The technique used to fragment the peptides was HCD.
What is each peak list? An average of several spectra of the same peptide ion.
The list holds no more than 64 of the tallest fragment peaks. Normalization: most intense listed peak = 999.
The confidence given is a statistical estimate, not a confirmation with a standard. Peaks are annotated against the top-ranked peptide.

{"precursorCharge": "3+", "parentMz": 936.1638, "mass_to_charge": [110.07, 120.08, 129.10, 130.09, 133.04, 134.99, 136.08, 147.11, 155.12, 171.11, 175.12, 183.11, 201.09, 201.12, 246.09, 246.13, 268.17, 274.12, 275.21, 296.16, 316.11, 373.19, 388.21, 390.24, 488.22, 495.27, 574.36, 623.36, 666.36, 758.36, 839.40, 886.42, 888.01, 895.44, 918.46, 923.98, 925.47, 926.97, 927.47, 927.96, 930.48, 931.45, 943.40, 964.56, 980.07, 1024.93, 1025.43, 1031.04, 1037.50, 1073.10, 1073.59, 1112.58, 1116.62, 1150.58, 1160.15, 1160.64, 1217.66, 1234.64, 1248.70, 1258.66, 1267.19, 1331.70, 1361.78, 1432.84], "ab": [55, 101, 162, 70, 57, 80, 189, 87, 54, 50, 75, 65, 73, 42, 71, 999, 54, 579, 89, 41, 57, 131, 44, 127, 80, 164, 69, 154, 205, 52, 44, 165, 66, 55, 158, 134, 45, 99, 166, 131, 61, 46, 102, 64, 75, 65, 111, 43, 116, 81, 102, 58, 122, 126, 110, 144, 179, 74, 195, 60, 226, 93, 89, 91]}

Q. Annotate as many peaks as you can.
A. 110.07 imm H, 129.10 y(1)-H2O, 130.09 y(1)-NH3, 133.04 a(1), 147.11 y(1), 171.11 int IG, 183.11 int LS-H2O, 201.09 int EA, 201.12 int LS, 246.13 a(2), 274.12 b(2), 373.19 b(3), 488.22 b(4), 495.27 y(4), 623.36 y(5), 888.01 y(17)²⁺, 930.48 precursor-NH3³⁺, 964.56 y(8), 980.07 y(19)²⁺, 1073.10 y(21)²⁺, 1116.62 y(22)²⁺, 1160.15 y(23)²⁺, 1160.64 y(23)²⁺ 13C, 1217.66 y(24)²⁺, 1248.70 y(11), 1258.66 y(25)-NH3²⁺, 1267.19 y(25)²⁺, 1361.78 y(12), 1432.84 y(13)

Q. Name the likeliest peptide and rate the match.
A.
1. C[+57.0215]IVDSSGEALSAALAIGNIELVKPNHK [99%]

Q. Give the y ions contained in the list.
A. y1, y4, y5, y8, y11, y12, y13, y17, y19, y21, y22, y23, y24 and y25.